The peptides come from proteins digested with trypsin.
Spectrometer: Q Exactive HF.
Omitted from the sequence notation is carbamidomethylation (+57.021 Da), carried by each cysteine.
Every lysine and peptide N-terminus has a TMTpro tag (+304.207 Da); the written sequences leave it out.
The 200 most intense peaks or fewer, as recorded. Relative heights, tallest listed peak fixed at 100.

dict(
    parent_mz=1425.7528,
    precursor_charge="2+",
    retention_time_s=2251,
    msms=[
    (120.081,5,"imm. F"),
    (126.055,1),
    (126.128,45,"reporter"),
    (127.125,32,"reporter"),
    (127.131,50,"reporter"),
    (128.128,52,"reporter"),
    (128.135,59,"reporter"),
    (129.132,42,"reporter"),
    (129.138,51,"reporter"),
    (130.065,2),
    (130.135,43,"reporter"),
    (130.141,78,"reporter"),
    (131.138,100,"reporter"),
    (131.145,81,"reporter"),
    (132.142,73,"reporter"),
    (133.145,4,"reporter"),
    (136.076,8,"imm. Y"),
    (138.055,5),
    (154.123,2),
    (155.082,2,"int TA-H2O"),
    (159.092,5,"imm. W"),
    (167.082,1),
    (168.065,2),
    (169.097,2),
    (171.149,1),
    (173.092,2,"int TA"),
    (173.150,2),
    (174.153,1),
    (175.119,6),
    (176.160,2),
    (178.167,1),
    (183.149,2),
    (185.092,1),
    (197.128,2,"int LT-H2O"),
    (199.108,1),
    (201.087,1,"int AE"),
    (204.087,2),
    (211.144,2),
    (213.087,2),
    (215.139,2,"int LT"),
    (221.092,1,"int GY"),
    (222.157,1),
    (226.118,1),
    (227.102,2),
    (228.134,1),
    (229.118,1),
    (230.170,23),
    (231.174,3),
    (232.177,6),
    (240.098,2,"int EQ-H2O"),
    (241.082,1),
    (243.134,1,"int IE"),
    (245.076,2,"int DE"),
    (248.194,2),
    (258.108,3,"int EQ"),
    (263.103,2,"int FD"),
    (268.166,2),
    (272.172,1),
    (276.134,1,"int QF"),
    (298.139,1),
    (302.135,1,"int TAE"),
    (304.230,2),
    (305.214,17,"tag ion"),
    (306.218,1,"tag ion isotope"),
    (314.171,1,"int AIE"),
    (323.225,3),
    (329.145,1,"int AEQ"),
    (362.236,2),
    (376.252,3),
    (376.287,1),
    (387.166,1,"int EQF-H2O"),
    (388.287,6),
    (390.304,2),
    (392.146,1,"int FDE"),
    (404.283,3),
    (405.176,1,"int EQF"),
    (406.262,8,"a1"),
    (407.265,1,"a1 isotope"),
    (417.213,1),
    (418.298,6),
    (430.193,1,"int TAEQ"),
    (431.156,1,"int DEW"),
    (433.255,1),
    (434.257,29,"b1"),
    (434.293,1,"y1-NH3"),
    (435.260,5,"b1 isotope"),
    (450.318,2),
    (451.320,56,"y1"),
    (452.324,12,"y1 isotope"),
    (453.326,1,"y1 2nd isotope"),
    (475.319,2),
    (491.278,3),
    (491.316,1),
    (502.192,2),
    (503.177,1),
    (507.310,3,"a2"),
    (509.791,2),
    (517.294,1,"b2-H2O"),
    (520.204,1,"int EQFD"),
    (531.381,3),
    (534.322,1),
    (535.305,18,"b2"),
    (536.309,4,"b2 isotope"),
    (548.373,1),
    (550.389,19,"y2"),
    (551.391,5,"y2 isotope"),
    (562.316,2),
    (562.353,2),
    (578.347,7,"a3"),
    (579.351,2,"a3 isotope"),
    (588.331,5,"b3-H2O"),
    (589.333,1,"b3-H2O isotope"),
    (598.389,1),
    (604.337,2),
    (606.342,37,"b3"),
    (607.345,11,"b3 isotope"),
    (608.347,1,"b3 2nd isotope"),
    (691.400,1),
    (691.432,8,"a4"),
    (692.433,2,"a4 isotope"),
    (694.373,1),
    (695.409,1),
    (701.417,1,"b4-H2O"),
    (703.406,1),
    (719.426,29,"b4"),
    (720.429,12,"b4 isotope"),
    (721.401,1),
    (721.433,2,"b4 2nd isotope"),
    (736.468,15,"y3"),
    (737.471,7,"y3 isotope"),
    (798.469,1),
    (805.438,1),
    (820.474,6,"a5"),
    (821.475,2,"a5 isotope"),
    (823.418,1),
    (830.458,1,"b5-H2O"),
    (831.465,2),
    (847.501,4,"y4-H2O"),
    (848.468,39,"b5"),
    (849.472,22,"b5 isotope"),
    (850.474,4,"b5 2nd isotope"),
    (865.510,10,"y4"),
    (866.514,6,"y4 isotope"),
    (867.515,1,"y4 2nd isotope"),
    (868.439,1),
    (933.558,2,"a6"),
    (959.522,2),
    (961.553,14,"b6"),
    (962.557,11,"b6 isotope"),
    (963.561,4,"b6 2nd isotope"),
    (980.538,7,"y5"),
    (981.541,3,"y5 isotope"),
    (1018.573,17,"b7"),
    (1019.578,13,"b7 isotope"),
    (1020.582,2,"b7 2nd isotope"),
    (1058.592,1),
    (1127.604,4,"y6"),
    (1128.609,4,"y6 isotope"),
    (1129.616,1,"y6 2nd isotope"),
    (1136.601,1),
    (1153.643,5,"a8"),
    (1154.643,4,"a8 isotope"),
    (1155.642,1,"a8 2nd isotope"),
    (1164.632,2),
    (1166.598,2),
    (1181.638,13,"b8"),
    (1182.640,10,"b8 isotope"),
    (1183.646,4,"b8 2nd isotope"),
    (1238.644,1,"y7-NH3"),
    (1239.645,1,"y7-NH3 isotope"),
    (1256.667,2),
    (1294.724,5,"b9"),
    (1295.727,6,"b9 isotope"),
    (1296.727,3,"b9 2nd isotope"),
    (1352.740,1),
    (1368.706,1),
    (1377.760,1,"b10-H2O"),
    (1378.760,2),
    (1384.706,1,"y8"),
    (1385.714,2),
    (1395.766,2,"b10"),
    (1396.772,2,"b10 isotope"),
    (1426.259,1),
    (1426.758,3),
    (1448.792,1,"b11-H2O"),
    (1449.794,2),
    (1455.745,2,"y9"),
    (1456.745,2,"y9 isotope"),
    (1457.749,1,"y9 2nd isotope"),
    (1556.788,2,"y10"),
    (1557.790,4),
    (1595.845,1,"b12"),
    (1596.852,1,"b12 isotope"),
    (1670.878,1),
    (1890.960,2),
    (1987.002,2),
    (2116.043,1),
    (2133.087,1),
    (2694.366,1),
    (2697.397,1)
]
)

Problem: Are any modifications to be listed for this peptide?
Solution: None to report.

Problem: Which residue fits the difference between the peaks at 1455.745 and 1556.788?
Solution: The gap amounts to 101.043; the matching residue is threonine (T) at residue mass 101.048.

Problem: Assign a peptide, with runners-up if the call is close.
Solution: {"ETAIELGYLTAEQFDEWVK": "very high"}

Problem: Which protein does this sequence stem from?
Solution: Fumarate hydratase, mitochondrial (Fh, P97807), residues 481 to 499; number of other genes with the same peptide: 1.